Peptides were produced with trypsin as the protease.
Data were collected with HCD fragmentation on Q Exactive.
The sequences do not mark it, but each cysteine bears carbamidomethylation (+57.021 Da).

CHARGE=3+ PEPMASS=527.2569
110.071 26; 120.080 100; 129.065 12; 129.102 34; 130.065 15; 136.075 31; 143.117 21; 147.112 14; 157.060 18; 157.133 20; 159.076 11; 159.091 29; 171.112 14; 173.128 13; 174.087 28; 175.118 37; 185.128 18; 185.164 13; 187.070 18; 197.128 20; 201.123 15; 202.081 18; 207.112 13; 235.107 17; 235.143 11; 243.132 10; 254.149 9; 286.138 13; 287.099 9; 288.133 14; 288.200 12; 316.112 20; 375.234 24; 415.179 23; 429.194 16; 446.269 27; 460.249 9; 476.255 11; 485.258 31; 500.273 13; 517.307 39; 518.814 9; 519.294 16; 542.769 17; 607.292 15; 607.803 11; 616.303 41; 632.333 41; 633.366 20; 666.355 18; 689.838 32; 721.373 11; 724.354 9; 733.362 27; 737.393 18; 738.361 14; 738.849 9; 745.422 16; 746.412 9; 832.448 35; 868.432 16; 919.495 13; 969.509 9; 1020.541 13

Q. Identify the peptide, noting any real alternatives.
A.
1) NSFFDHSLDAASIR	very strong

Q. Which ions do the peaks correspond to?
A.
175.118,y1
288.200,y2
375.234,y3
446.269,y4
517.307,y5
632.333,y6
745.422,y7
832.448,y8
969.509,y9
485.258,y9 2+
542.769,y10 2+
616.303,y11 2+
689.838,y12 2+
202.081,b2
476.255,y9-H2O 2+
724.354,y13-H2O 2+
174.087,a2
159.076,int AS
173.128,int SL-CO
187.070,int DA
201.123,int SL
207.112,int SF-CO
235.107,int SF
110.071,immonium H
120.080,immonium F

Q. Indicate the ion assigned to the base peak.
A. The ion observed at m/z 120.080 is immonium F. It represents the immonium ion of phenylalanine.

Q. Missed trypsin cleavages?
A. No, none.